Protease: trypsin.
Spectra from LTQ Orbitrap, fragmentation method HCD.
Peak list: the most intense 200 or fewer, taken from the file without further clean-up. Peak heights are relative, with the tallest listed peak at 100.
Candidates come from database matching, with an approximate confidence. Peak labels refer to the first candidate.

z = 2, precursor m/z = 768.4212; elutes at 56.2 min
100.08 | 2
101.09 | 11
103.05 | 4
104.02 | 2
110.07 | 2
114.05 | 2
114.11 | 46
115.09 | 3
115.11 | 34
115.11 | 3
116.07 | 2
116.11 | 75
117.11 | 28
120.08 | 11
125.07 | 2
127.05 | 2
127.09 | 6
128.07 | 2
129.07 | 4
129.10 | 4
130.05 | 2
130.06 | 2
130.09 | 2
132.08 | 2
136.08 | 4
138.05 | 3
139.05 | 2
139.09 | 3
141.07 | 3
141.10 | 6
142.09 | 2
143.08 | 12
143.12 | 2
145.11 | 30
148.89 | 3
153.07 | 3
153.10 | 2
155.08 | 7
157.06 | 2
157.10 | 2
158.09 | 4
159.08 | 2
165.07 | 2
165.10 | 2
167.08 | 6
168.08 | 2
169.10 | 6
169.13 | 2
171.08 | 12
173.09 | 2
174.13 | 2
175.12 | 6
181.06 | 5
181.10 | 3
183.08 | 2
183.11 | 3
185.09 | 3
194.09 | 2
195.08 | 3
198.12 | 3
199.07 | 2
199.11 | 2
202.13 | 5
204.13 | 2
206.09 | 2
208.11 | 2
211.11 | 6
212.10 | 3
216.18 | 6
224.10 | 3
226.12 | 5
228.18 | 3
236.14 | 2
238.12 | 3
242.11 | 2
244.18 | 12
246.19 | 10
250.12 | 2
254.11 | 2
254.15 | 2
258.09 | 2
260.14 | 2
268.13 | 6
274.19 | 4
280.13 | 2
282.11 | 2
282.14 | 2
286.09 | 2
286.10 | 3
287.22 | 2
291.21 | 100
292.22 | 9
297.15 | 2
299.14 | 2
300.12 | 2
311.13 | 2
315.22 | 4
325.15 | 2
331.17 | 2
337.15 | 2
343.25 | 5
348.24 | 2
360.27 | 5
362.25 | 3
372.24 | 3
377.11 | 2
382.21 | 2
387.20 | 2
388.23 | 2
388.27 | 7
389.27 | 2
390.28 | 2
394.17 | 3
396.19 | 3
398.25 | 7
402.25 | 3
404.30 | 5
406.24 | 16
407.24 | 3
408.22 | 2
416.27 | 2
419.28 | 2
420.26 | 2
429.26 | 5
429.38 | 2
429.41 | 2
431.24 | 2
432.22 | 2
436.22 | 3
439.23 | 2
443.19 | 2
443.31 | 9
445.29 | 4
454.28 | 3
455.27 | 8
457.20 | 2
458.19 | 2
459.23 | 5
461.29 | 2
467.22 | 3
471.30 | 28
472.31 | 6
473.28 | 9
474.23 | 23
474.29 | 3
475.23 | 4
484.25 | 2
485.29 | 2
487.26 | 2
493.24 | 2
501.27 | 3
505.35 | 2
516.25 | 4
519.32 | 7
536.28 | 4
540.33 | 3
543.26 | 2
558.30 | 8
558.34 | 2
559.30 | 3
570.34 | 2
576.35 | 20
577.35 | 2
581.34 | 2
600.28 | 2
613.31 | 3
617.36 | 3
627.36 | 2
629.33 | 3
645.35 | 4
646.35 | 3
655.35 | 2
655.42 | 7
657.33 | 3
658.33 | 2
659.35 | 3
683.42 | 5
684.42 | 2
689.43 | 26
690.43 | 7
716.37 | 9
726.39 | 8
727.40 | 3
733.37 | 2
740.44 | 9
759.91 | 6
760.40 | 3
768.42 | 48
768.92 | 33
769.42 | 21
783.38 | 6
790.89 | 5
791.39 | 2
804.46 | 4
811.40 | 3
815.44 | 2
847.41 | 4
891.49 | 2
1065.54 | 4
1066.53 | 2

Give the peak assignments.
291.21 [y1] | 116.11 [reporter ion] | 768.42 [precursor²⁺] | 114.11 [reporter ion] | 115.11 [reporter ion] | 768.92 [precursor²⁺+i] | 145.11 [cleaved tag] | 117.11 [reporter ion] | 471.30 [b3] | 689.43 [y5] | 769.42 [precursor²⁺+2i] | 576.35 [y4] | 406.24 [y2] | 244.18 [b1] | 292.22 [y1+i] | 443.31 [a3] | 690.43 [y5+i] | 519.32 [y3] | 472.31 [b3+i] | 759.91 [precursor-NH3²⁺] | 216.18 [a1] | 343.25 [b2] | 847.41 [b6] | 645.35 [b4] | 1065.54 [y8] | 274.19 [y1-NH3] | 804.46 [y6] | 407.24 [y2+i] | 617.36 [a4] | 115.11 [reporter ion] | 454.28 [b3-NH3] | 760.40 [precursor-NH3²⁺+i] | 646.35 [b4+i] | 891.49 [y7] | 377.11 [int. C[Propionamide]SD] | 577.35 [y4+i] | 388.23 [y2-H2O] | 558.34 [y4-H2O]

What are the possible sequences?
[iTRAQ4plex]-VVQC[Propionamide]SDLGLDK[iTRAQ4plex]
How sure: 0.90

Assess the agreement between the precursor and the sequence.
Calculation gives m/z 768.4207, hence an error of +0.6 ppm.

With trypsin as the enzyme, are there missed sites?
There are none.